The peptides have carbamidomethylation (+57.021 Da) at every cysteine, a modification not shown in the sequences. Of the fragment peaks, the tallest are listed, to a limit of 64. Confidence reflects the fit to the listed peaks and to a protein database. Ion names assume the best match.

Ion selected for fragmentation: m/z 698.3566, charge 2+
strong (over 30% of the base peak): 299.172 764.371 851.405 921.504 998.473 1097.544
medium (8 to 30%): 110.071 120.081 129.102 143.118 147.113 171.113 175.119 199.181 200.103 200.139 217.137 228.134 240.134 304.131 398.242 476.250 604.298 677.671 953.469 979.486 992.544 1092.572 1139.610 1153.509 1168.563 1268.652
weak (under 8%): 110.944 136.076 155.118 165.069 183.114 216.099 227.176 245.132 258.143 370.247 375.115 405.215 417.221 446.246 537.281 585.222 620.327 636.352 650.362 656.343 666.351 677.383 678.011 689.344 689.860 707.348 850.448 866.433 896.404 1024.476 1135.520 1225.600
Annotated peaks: {"y(1)": 175.119, "y(6)": 707.348, "y(7)": 764.371, "y(8)": 851.405, "y(9)": 998.473, "y(10)": 1097.544, "y(11)": 1225.600, "b(2)": 171.113, "b(3)": 299.172, "b(4)": 398.242, "y(11)-H2O^2": 604.298, "a(2)": 143.118, "a(4)": 370.247, "p-H2O^2": 689.344, "internal-AQ": 200.103, "internal-QV-CO": 200.139, "internal-QV": 228.134, "Imm-F": 120.081}
Possible sequences: {"VAQVFSGSNMSIR": "99%"}
Modifications: none
Elemental formula: C59H98N18O19S
Theoretical neutral mass: 1394.6976 Da
Precursor error: +0.7 ppm
Explained intensity: 49%
Cleavages seen: 7 of 12
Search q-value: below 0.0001
Neutral mass: 1394.699 Da
Residues the ladder does not order: V1-A2, S8-I12

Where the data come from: Biological source: Scophthalmus maximus. Sample conditions: material: liver lipid droplets; time: 48 hours post-injection; treatment: PBS injection (control). The protease used was trypsin. Acquisition: HCD on Q Exactive HF.